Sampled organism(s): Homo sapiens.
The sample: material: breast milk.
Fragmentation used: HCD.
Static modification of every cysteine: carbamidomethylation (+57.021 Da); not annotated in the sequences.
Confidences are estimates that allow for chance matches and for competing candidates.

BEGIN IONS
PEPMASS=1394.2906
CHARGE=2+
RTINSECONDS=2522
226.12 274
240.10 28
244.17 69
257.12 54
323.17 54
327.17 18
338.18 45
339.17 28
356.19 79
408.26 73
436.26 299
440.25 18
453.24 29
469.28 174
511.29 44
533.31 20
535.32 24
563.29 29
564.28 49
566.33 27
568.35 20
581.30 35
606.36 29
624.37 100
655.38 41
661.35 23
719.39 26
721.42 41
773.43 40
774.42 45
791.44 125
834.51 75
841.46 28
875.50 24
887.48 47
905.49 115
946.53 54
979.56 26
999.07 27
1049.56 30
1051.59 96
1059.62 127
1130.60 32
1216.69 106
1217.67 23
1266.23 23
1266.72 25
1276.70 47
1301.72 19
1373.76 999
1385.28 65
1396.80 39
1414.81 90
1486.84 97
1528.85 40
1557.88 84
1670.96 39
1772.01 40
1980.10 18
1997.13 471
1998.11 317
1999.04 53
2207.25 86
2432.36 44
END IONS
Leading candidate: QQVPQPIPQTLALPPQPLWSVPQPK, fairly high, 90%
Modified residues: none; Elemental formula: C131H207N33O34; Theoretical neutral mass: 2786.5483 Da; Error: +6.6 ppm; Share of listed intensity explained: 78%; Protein: Beta-casein (CSN2, P05814); Protein positions: 151-175; Protein's organism: Homo sapiens; Order not fixed by the main ion series: P6-I7, P8-Q9, P15-Q16, P17-L18, P22-Q23, P24-K25
Labelled peaks: 1373.76 is y(12), 1997.13 is y(18), 436.26 is internal PQPI, 226.12 is internal PQ, 469.28 is y(4), 791.44 is b(7), 1216.69 is y(22)++, 624.37 is internal PQTLAL, 1486.84 is y(13), 1051.59 is y(9), 1414.81 is b(13), 2207.25 is y(20), 1557.88 is y(14), 356.19 is b(3), 244.17 is y(2), 1385.28 is precursor-H2O++, 257.12 is b(2), 323.17 is internal PQP, 564.28 is b(5)-NH3, 1276.70 is y(11), 338.18 is b(3)-H2O, 774.42 is b(7)-NH3, 511.29 is internal PQTLA, 2432.36 is y(22), 655.38 is y(6), 1772.01 is y(16), 773.43 is b(7)-H2O, 1670.96 is y(15), 1396.80 is b(13)-H2O, 581.30 is b(5), 563.29 is b(5)-H2O, 453.24 is b(4), 841.46 is y(7), 339.17 is b(3)-NH3, 240.10 is b(2)-NH3, 999.07 is y(18)++, 719.39 is internal PPQPLW, 1266.23 is y(23)++, 533.31 is internal PQPIP, 568.35 is y(5), 1301.72 is b(12), 440.25 is internal IPQT, 327.17 is internal PQT, 1980.10 is y(18)-NH3